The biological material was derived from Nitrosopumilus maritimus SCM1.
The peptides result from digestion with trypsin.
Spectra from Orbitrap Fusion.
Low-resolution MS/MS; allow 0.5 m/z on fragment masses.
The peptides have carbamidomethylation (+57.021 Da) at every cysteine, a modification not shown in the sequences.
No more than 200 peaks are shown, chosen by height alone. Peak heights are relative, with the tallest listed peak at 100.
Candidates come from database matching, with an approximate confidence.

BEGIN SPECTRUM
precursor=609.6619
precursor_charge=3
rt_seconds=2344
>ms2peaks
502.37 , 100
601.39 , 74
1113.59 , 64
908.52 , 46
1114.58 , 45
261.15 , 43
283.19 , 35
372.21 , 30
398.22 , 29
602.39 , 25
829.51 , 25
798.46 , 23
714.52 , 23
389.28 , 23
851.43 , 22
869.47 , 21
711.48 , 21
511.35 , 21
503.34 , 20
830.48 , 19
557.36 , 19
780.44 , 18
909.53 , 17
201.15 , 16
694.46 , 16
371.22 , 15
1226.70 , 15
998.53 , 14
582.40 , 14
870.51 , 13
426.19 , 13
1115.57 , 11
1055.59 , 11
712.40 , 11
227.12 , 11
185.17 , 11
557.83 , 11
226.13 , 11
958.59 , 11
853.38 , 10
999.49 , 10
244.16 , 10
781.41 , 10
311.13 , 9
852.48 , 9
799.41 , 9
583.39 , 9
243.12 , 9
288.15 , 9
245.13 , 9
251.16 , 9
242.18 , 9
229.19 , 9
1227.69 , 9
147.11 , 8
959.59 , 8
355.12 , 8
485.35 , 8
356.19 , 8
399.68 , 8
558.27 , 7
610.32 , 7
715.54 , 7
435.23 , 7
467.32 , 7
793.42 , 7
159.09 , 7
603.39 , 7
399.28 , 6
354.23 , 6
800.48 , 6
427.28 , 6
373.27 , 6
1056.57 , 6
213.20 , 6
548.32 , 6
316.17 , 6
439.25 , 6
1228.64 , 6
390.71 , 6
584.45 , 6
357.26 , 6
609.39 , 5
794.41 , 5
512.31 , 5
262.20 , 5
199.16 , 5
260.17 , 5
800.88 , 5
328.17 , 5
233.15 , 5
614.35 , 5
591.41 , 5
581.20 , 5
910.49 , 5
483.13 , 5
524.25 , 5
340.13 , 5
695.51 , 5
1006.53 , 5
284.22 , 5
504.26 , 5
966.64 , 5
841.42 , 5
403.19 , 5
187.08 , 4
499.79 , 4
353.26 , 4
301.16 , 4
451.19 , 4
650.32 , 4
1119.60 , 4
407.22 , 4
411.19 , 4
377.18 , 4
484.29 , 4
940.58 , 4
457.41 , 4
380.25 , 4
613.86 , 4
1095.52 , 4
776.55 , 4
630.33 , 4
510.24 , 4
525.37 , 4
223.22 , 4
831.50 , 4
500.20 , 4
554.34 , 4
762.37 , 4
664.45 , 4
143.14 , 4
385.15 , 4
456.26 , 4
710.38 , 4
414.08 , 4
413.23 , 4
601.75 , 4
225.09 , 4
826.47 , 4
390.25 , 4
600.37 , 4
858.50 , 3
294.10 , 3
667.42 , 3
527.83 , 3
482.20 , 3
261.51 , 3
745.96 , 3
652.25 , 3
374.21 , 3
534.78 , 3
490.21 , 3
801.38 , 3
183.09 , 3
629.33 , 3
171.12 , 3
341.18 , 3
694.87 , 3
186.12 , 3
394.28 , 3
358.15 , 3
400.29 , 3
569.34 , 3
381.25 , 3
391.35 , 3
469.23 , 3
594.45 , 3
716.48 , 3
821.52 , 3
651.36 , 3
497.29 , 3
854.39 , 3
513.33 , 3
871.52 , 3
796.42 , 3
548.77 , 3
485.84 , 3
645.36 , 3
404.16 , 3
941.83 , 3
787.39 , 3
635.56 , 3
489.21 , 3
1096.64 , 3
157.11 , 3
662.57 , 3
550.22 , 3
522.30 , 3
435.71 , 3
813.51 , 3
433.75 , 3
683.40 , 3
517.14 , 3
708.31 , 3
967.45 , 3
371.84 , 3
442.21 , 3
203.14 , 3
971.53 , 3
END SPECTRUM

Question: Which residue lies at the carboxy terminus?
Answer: That is lysine (K).

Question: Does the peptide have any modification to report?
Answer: None to report.

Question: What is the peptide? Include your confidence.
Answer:
* FLHIAESAEDLVLQNK: 99%

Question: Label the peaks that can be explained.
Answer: 147.11 y1; 243.12 b2-H2O or y2-H2O; 244.16 y2-NH3 or b2-NH3; 261.15 y2 or b2; 371.22 y3-H2O; 372.21 y3-NH3; 373.27 y3-NH3 isotope; 389.28 y3; 390.25 y3 isotope; 398.22 b3; 399.28 b3 isotope; 502.37 y4; 503.34 y4 isotope; 511.35 b4; 512.31 b4 isotope; 557.36 b10^2+; 582.40 b5; 601.39 y5; 711.48 b6; 712.40 b6 isotope; 714.52 y6; 780.44 b7-H2O; 781.41 b7-H2O isotope; 798.46 b7; 799.41 b7 isotope; 829.51 y7; 869.47 b8; 870.51 b8 isotope; 958.59 y8; 959.59 y8 isotope; 998.53 b9; 999.49 b9 isotope; 1113.59 b10; 1114.58 b10 isotope; 1226.70 b11; 1227.69 b11 isotope